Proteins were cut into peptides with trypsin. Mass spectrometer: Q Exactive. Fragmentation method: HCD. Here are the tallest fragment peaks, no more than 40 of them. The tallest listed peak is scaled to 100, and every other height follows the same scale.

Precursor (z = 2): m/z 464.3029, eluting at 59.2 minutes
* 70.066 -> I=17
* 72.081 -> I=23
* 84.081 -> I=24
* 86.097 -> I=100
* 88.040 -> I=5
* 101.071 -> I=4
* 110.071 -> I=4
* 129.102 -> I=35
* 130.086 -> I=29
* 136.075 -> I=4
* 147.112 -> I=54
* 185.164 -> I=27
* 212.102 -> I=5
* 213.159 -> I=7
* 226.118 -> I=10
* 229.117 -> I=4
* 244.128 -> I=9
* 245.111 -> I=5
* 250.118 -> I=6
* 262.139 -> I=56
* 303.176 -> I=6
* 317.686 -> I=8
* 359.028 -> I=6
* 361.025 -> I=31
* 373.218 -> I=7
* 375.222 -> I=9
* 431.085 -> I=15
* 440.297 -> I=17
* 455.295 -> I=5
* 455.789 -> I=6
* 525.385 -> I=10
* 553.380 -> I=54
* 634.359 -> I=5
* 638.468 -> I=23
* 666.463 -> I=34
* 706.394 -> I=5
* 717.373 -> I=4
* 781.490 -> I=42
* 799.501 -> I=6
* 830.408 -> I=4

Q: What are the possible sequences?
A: RLVALIDK, probability 0.95

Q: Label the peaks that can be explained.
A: 72.081 (immonium V); 84.081 (immonium K-NH3); 86.097 (immonium L/I); 88.040 (immonium D); 129.102 (y(1)-H2O); 130.086 (y(1)-NH3); 147.112 (y(1)); 185.164 (int LV-CO); 213.159 (int LV); 229.117 (int ID); 244.128 (y(2)-H2O); 245.111 (y(2)-NH3); 262.139 (y(2)); 375.222 (y(3)); 440.297 (b(4)); 455.295 (precursor-H2O²⁺); 455.789 (precursor-NH3²⁺); 525.385 (a(5)); 553.380 (b(5)); 638.468 (a(6)); 666.463 (b(6)); 781.490 (b(7))